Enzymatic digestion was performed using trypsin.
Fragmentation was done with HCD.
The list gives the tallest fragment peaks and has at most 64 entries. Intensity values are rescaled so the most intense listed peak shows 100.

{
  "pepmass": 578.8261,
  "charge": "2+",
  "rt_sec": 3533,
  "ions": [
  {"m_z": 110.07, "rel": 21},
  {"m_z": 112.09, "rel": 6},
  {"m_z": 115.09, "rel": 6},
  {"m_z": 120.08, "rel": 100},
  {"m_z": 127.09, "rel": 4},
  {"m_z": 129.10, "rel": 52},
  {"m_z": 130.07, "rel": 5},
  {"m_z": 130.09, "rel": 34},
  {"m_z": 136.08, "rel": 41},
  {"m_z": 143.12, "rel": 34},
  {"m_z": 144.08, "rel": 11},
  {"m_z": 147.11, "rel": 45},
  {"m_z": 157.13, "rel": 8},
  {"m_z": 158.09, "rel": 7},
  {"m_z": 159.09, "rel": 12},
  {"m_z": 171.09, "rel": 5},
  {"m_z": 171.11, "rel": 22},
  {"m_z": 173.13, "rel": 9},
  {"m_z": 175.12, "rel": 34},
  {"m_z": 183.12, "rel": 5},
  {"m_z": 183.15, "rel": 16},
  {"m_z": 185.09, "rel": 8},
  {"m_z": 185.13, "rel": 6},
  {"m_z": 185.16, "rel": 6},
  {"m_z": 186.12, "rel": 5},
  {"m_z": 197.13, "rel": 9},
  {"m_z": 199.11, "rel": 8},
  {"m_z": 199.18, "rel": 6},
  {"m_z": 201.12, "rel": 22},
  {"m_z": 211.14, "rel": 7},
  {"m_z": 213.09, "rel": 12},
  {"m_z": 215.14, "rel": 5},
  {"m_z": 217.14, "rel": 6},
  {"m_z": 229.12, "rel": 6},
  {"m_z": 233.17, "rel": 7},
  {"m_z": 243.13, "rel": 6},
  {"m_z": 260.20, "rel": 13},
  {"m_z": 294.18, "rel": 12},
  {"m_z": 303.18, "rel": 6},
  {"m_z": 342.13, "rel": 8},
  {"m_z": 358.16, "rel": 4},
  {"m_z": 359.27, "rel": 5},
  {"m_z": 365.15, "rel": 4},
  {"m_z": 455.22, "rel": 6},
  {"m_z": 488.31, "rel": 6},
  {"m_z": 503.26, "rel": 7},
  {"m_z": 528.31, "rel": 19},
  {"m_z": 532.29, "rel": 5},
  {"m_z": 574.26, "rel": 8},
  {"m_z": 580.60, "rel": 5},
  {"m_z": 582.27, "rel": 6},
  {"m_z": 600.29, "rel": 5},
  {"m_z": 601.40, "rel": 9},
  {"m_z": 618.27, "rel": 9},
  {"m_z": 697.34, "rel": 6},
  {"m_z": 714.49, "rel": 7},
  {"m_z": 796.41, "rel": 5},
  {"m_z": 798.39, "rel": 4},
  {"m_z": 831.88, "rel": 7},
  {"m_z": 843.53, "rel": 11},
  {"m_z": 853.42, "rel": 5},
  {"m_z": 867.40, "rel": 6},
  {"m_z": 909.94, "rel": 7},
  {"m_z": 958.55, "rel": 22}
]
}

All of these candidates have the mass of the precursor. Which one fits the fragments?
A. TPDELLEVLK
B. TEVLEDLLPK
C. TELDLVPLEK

Result: A, TPDELLEVLK.

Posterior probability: 99%
Peak labels:
- y1-H2O, 129.10
- y1-NH3, 130.09
- y1, 147.11
- a2, 171.11
- b2, 199.11
- y2, 260.20
- int PDE, 342.13
- int DEL, 358.16
- y3, 359.27
- int PDEL, 455.22
- y4, 488.31
- y9(2+), 528.31
- y5, 601.40
- int PDELLE, 697.34
- y6, 714.49
- b7, 798.39
- y7, 843.53
- y8, 958.55